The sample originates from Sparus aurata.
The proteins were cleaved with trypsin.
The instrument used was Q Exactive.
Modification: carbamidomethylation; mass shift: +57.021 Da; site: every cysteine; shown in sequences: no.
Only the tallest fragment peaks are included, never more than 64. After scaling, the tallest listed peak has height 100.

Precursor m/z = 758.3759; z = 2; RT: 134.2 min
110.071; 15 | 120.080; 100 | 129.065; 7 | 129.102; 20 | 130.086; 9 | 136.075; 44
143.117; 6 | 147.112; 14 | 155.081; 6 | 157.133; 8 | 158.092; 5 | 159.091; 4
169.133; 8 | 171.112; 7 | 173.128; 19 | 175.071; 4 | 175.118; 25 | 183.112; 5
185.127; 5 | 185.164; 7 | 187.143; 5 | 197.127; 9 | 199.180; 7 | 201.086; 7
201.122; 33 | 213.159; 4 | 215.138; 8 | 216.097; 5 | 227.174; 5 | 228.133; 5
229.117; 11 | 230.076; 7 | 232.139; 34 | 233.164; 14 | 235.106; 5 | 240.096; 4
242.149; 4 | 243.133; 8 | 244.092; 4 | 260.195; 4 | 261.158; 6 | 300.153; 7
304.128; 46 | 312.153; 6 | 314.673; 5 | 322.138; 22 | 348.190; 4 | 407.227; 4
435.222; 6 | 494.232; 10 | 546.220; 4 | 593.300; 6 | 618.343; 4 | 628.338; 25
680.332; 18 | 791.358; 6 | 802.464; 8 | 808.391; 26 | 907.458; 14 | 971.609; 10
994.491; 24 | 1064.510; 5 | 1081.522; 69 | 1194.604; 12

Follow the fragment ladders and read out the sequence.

The precursor m/z of 758.3759 at charge 2+ translates to a neutral mass of 1514.737 Da.

y ladder from the C-terminus, baseline water + proton = 19.018:
y1 175.118: +156.100 = R
y2 232.139: +57.021 = G
y4 494.232: +262.093 = a gap that could be D + F, or M + M
y5 593.300: +99.068 = V
y6 680.332: +87.032 = S
y7 808.391: +128.059 = Q
y8 907.458: +99.067 = V
y9 994.491: +87.033 = S
y10 1081.522: +87.031 = S
y11 1194.604: +113.082 = L/I
Subtract the last y ion from the whole peptide (MH+): 321.14 = a gap, left open

b series, read from the N-terminus, beginning at a proton (1.007):
b2 175.071: +174.064 = possibly S + S
b3 322.138: +147.067 = F
b4 435.222: +113.084 = L/I

Sequence with mass gaps: [174.064 Da]FLSSVQSV[262.093 Da]GR. L is written for L/I.

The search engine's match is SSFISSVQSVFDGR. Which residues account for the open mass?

SS weighs 174.064, for the gap of 174.064.
FD weighs 262.095, for the gap of 262.093.
The whole peptide comes to 1514.737 Da, against 1514.737 measured.

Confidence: 99%
Fragment ions: immonium F at 120.080 | y10 at 1081.522 | b3-H2O at 304.128 | y2 at 232.139 | int(IS) at 201.122 | y7 at 808.391 | y1 at 175.118 | y9 at 994.491 | b3 at 322.138 | int(IS-CO) at 173.128 | y6 at 680.332 | int(FI-CO) at 233.164 | y8 at 907.458 | y11 at 1194.604 | y4 at 494.232 | int(FI) at 261.158 | y7-NH3 at 791.358 | y5 at 593.300 | b4 at 435.222 | int(IS-H2O) at 183.112 | y1-NH3 at 158.092 | int(VQ) at 228.133 | int(SF) at 235.106 | int(QS) at 216.097 | int(SFI) at 348.190 | a4 at 407.227 | b2 at 175.071